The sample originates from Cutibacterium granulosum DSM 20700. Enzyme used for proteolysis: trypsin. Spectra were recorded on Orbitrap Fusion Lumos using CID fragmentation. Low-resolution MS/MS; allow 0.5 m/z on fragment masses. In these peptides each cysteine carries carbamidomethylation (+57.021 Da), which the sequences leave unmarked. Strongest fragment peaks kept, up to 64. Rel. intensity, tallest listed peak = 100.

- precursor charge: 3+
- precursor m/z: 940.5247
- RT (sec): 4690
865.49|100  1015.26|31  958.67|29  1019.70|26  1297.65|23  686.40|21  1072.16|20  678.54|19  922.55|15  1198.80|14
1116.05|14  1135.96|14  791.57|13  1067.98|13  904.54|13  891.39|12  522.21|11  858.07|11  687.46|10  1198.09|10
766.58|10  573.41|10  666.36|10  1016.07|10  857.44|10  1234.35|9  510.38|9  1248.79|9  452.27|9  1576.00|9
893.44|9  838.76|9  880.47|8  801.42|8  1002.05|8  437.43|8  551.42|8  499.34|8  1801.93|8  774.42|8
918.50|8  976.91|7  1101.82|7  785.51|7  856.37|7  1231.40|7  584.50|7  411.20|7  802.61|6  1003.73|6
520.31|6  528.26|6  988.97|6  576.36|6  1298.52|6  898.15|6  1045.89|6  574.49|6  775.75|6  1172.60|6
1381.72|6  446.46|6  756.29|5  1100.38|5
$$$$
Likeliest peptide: LLPILQILSDWQQHDPHVLVEGLR, confident, 99%
Modified residues: none
Formula: C130H207N35O35
Calculated monoisotopic mass: 2818.5494 Da
Mass error: +1.0 ppm
Share of listed intensity explained: 52%
Bonds covered: 13 of 23
Species: Cutibacterium granulosum
Peak assignments: 573.41 y5, 686.40 y6, 785.51 y7, 922.55 y8, 1019.70 y9, 857.44 y14(2+), 958.67 y16(2+), 1015.26 y17(2+), 1135.96 y19(2+), 1248.79 y21(2+), 1297.65 y22(2+), 865.49 y22(3+), 437.43 b4, 678.54 b6, 791.57 b7, 1067.98 b18(2+), 1381.72 y12-H2O, 510.38 y9(2+) or y13(3+), 904.54 y8-H2O or b8, 687.46 y6+i